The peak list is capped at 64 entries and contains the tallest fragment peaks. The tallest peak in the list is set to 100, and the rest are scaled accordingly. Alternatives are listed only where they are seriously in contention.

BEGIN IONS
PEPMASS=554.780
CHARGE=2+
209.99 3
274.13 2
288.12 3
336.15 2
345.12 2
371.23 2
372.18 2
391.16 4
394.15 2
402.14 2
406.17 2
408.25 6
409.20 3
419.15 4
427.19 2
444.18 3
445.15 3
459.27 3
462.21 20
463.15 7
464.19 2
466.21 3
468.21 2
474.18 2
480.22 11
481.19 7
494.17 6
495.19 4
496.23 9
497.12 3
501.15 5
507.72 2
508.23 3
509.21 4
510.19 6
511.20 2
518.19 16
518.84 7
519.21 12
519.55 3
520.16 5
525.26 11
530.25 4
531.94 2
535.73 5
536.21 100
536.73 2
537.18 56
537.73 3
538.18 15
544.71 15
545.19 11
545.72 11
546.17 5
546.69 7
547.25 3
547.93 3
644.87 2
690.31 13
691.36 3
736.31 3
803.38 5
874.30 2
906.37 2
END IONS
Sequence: FSAIC(+57.02)ANAVR [90%]
Calculated monoisotopic mass: 1107.5495 Da
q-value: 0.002
Neutral mass: 1107.545 Da
Stretches of unproven order: F1-A3, V9-R10
Labelled peaks:
274.13 → y2
288.12 → b3-18
345.12 → y3
391.16 → a4
419.15 → b4
459.27 → y4
530.25 → y5
690.31 → y6
691.36 → y6 M+1
803.38 → y7

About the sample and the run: Sample details: organism: Oryzias latipes (Medaka); genotype: wild type. Proteins were cut into peptides with trypsin. The fragment scans are low resolution (about ±0.5 m/z).